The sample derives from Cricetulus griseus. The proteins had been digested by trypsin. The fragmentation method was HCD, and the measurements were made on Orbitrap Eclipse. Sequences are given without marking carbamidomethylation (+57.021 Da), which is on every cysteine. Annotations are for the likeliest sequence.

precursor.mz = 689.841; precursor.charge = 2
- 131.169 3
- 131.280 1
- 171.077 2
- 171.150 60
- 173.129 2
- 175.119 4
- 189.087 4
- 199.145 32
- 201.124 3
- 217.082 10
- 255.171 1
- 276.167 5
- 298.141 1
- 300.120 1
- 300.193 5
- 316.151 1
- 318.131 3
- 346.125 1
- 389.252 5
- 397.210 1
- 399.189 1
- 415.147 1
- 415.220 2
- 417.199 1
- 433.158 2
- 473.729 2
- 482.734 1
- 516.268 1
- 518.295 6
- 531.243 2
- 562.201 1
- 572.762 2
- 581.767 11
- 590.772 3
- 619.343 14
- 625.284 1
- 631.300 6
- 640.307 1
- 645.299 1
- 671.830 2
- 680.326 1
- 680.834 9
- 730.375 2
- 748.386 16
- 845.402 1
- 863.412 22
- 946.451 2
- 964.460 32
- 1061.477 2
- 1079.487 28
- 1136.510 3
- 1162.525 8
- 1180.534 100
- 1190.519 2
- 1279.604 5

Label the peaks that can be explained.
171.150: a2
173.129: int. VT-CO
175.119: y1
189.087: int. TD-CO
199.145: b2
201.124: int. VT
217.082: int. TD
276.167: y2
298.141: int. VTD-H2O
300.120: int. TDT-H2O
300.193: b3
316.151: int. VTD
318.131: int. TDT
346.125: int. TDE
389.252: y3
397.210: b4-H2O
415.220: b4
417.199: int. VTDT
433.158: int. TDTD
473.729: y8-H2O 2+
482.734: y8 2+
516.268: b5
518.295: y4
531.243: y9-H2O 2+
581.767: y10-H2O 2+
590.772: y10 2+
619.343: y5
631.300: b6
640.307: y11 2+
680.834: parent-H2O 2+
730.375: y6-H2O
748.386: y6
845.402: y7-H2O
863.412: y7
946.451: y8-H2O
964.460: y8
1061.477: y9-H2O
1079.487: y9
1162.525: y10-H2O
1180.534: y10
1279.604: y11

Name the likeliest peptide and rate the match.
VVTDTDETELTR 0.99

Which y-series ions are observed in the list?
y1, y2, y3, y4, y5, y6, y7, y8, y9, y10 and y11.

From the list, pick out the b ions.
b2, b3, b4, b5 and b6.

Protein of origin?
Eukaryotic translation initiation factor 2 subunit 1 (Eif2s1, G3H1M4), residues 277 to 288.